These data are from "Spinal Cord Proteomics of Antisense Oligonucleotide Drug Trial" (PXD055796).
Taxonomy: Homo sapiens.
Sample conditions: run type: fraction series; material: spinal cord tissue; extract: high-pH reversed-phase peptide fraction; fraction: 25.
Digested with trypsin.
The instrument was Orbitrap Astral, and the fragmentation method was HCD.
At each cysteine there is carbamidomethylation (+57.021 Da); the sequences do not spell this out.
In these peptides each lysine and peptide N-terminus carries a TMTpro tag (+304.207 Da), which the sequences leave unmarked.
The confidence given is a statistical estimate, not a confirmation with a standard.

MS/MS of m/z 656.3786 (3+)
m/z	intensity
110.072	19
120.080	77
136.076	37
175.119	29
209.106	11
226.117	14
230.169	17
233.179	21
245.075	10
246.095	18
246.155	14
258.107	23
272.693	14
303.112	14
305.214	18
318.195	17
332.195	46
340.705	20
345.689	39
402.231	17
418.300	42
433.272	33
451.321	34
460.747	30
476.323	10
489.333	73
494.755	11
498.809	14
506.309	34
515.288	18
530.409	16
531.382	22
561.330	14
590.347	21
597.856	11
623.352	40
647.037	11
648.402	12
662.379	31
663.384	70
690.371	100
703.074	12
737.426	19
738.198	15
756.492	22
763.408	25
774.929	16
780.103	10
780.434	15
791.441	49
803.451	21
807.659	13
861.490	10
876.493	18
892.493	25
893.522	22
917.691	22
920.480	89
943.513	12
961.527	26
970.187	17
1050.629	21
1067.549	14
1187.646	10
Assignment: QQELASLLR(cit)TYLAR
Conf.: 90%
Next best: nothing close
PTMs: citrullination on R9
Chemical formula: C81[13C]7H148N22[15N]2O26
Calculated monoisotopic mass: 1966.1172 Da
Precursor error: -1.6 ppm
Explained intensity: 29%
Backbone bonds with an ion: 10 of 13
Source protein: Pre-B-cell leukemia transcription factor-interacting protein 1 (PBXIP1, Q96AQ6)
Protein positions: 612-625
Measured neutral mass: 1966.114 Da
Residues whose order the peaks leave open: A5-S6, T10-L12
Labelled peaks: 136.08: imm. Y | 175.12: y1 | 246.16: y2 | 305.21: cleaved tag | 433.27: b1 | 561.33: b2 | 623.35: y5 | 662.38: a3 | 690.37: b3 | 763.41: y6-NH3 | 780.43: y6 | 803.45: b4 | 861.49: b12++ | 876.49: y7-NH3 | 893.52: y7 | 943.51: b6-H2O | 961.53: b6